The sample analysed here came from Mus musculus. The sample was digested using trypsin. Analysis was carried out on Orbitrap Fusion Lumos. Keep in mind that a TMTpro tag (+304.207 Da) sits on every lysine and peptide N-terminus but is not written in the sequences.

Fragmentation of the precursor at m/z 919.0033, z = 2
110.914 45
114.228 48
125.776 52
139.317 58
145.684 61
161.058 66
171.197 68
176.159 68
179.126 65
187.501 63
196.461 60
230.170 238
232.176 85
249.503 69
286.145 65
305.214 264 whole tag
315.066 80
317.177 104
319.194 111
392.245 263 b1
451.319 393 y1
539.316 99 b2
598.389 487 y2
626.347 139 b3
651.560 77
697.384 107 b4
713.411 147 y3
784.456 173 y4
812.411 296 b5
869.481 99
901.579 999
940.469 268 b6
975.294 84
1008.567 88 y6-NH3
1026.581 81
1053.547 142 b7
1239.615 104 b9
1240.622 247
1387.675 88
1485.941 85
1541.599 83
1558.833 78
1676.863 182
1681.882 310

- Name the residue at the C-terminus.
  Lysine, i.e. K.

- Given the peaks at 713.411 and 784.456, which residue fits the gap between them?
  A difference of 71.045 is observed; it matches alanine (A), residue mass 71.037.

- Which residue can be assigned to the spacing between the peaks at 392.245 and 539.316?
  The distance between the peaks is 147.071, which fits the residue mass of phenylalanine (F), 147.068.

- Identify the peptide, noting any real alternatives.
  SFSADQIADFK [confident]